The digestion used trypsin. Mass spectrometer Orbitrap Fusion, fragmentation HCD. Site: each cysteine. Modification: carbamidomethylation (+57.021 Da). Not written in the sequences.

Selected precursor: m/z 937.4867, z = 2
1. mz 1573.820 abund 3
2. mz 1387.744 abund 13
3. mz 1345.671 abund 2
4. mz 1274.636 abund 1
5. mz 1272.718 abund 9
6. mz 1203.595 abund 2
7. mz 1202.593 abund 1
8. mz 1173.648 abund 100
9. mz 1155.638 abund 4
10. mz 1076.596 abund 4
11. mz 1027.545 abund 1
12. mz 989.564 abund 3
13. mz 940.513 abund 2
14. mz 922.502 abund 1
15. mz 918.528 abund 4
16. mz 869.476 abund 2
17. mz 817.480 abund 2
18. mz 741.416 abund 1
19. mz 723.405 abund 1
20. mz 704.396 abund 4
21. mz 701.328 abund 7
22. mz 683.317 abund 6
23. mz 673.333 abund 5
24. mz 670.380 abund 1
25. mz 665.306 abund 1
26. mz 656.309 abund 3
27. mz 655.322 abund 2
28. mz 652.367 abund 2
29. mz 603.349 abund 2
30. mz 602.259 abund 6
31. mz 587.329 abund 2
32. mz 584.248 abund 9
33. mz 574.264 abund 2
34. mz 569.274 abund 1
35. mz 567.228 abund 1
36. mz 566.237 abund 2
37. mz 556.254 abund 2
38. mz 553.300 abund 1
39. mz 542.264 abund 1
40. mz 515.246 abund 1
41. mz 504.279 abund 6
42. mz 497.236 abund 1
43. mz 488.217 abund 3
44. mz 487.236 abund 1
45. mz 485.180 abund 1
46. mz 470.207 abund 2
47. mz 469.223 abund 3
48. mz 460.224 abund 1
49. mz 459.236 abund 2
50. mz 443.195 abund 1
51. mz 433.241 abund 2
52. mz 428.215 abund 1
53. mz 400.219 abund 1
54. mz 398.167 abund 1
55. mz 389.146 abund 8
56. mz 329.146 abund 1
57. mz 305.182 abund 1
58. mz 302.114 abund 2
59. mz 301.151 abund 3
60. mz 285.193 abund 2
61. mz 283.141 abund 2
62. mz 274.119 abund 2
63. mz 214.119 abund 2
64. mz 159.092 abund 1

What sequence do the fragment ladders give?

The uncharged mass of the precursor at m/z 937.4867 (2+) is 1872.959 Da.

From the C-terminus, the y series, with water plus one proton (19.018) as its origin:
y(n) 305.182: +286.164 = an unread stretch
y(n) 433.241: +128.059 = Q
y(n) 504.279: +71.038 = A
y(n) 603.349: +99.070 = V
y(n) 704.396: +101.047 = T
y(n) 817.480: +113.084 = L/I
y(n) 918.528: +101.048 = T
y(n) 989.564: +71.036 = A
y(n) 1076.596: +87.032 = S
y(n) 1173.648: +97.052 = P
y(n) 1272.718: +99.070 = V
y(n) 1387.744: +115.026 = D
y(n) 1573.820: +186.076 = W
Last y ion to MH+: 300.15 = an unread stretch

b ladder as read from the N-terminus, with a proton (1.007) as the base:
b(n) 214.119: +213.112 = a gap, perhaps G + R, or N + V
b(n) 301.151: +87.032 = S
b(n) 487.236: +186.085 = W
b(n) 602.259: +115.023 = D
b(n) 701.328: +99.069 = V

The steps fix (213.112 Da)SWDVPSATLTVAQ(286.164 Da), where a mass stands for residues that they leave open. L is written for L/I.

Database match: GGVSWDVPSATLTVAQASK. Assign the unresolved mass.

Gap 213.112 -> GGV (213.111)
Gap 286.164 -> ASK (286.164)
Its calculated mass is 1872.958 Da, and the precursor gives 1872.959.

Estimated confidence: 99%
Peak labels: imm. W (159.092), b3 (214.119), int. SW (274.119), b4-H2O (283.141), b4 (301.151), int. WD (302.114), y3 (305.182), int. SWD (389.146), int. TVAQ (400.219), y4 (433.241), a5 (459.236), b5-H2O (469.223), b5 (487.236), int. VSWD (488.217), y5 (504.279), a6 (574.264), b6-H2O (584.248), y12++ (587.329), b6 (602.259), y6 (603.349), a7 (673.333), b7-H2O (683.317), b7 (701.328), y7 (704.396), y8 (817.480), y9 (918.528), y10 (989.564), y11 (1076.596), y12-H2O (1155.638), y12 (1173.648), y13 (1272.718), y14 (1387.744), y15 (1573.820)